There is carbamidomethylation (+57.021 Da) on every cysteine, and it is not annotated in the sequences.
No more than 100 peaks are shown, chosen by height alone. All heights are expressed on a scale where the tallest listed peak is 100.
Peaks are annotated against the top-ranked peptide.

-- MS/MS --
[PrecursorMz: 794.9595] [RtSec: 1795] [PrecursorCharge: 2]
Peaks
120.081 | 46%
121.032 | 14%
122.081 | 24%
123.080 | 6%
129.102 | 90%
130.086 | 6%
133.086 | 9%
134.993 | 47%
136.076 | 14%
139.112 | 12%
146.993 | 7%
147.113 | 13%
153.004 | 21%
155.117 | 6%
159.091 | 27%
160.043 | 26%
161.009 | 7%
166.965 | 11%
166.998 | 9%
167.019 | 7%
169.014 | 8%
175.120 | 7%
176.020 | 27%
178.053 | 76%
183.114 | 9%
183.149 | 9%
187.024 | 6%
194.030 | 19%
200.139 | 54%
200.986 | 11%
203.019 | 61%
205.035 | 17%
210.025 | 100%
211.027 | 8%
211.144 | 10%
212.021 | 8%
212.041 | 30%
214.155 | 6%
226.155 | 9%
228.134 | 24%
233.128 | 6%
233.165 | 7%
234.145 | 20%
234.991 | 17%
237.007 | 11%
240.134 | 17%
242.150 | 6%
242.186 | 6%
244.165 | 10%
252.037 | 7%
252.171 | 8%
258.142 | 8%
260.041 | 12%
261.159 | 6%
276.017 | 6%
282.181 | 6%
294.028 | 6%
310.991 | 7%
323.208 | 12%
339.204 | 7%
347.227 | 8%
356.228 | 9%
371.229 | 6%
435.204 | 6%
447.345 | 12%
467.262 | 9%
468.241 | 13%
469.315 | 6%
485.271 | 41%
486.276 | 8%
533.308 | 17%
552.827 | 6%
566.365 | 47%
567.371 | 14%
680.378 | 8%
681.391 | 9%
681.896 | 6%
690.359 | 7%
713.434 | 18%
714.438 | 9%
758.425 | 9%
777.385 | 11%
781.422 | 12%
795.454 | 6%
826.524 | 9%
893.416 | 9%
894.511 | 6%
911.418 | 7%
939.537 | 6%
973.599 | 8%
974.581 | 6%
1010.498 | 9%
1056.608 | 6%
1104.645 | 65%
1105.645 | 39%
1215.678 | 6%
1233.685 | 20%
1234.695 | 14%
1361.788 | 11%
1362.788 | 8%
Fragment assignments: 147.113 y1, 234.145 y2, 347.227 y3, 533.308 y4, 680.378 y5, 781.422 y6, 894.511 y7, 1104.645 y9, 552.827 y9(2+), 1233.685 y10, 1361.788 y11, 681.391 y11(2+), 228.134 b2, 356.228 b3, 485.271 b4, 1056.608 b9, 129.102 y1-18, 130.086 y1-17, 1215.678 y10-18, 339.204 b3-17, 467.262 b4-18, 468.241 b4-17, 200.139 a2, 371.229 internal LKE, 435.204 internal TFW, 758.425 internal PLLTFW, 120.081 immonium F, 159.091 immonium W, 486.276 b4 isotope, 681.896 y11(2+) isotope, 1105.645 y9 isotope, 1234.695 y10 isotope, 1362.788 y11 isotope
Suggested sequence: NLKEPLLTFWLSK
Match confidence: 99%
Share of listed intensity explained: 39% | Backbone bonds with an ion: 10 of 12 | Protein: Rac GTPase-activating protein 1 (Racgap1, Q9WVM1) | Location: 429-441 | Neutral mass: 1587.904 Da | Residues whose order the peaks leave open: N1-L2, P5-L6

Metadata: Species of origin: Mus musculus. Sample details: material: testis lysate; time: 17-18 days postpartum; treatment: anti-DICER immunoprecipitation; extract: immunoprecipitate, on-bead trypsin digest. Enzyme: trypsin. Note that the data were acquired on Q Exactive HF-X with HCD fragmentation.